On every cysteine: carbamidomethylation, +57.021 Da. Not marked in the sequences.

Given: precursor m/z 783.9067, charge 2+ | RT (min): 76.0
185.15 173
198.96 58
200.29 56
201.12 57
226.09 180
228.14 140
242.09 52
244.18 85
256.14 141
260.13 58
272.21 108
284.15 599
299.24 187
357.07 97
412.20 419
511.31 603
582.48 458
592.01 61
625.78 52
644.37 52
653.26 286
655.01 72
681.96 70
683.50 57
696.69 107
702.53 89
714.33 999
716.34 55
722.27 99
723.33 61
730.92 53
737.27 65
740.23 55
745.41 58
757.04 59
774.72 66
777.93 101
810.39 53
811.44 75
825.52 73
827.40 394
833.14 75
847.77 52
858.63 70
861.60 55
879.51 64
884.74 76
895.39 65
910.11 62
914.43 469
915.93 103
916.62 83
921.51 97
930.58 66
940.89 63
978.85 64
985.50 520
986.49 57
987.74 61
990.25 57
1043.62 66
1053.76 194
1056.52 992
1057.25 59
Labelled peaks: 185.15 = b2, 256.14 = a3, 272.21 = y2, 284.15 = b3, 412.20 = b4, 511.31 = b5, 582.48 = b6, 653.26 = b7, 714.33 = y6, 810.39 = y7-NH3, 825.52 = a9, 827.40 = y7, 914.43 = y8, 985.50 = y9, 986.49 = y9 13C, 1056.52 = y10
Candidate peptides:
- [+42.0106]-AAVQVAASLPCGQPR	99%
Chemical formula: C66H111N21O21S; Bond coverage: 9 of 14; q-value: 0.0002; Source protein: HEAT repeat-containing protein 6 (Heatr6, Q6P1G0); Residues: 2-16; Species: Mus musculus

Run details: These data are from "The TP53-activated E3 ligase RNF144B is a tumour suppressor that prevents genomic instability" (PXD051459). The specimen is from Mus musculus. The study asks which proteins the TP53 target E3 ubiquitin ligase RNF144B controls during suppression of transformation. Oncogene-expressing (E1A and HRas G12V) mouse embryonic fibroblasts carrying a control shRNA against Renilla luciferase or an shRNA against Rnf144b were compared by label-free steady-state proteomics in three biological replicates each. Experimental condition: material: oncogene-expressing (E1A, HRas G12V) mouse embryonic fibroblasts; genotype: control shRNA (Renilla); medium: DMEM with 10% FBS. Protease used: trypsin. Tandem mass spectra were obtained on Orbitrap Eclipse by means of HCD fragmentation. MS2 resolution: low (0.5 m/z tolerance).